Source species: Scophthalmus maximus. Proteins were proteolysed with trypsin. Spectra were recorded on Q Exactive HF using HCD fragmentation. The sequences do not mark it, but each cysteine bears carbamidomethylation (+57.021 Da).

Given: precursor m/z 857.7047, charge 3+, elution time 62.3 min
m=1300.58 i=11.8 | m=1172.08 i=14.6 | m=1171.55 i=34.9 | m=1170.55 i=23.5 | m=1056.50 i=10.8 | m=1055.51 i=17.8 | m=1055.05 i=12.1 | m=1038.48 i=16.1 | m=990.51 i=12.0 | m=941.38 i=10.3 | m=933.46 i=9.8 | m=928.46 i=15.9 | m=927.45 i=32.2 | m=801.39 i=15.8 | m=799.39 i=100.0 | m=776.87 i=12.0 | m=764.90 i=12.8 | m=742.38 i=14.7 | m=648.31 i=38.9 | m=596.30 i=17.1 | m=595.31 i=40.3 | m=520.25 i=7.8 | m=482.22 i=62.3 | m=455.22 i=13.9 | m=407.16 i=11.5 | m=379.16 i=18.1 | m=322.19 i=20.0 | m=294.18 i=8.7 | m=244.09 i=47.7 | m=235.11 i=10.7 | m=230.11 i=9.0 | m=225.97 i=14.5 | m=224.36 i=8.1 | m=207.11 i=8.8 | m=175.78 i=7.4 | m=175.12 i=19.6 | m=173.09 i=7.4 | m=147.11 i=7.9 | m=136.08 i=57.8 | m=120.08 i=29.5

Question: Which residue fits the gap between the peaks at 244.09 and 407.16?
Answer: Gap of 163.07 observed, consistent with residue mass 163.06 for tyrosine (Y).

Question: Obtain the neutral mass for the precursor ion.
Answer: Applying (m/z − 1.00728) × 3 yields 2570.092 Da.

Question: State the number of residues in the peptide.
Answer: It has 22 residues.

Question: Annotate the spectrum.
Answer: 175.12 (y1 +R), 322.19 (y2 +F), 482.22 (y3 +C), 595.31 (y4 +I), 742.38 (y5 +F), 799.39 (y6 +G), 927.45 (y7 +Q), 1055.51 (y8 +Q), 1170.55 (y9 +D), 244.09 (b3 +GDA), 407.16 (b4 +Y), 941.38 (b9), 1038.48 (y8-17), 379.16 (a4), 207.11 (internal-AY-28), 235.11 (internal-AY), 120.08 (immonium F), 136.08 (immonium Y)

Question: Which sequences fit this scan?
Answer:
#1 GDAYFNTGDLM[Oxidation]AEDQQGFICFR [secure, 99%]

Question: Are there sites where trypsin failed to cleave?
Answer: There are none.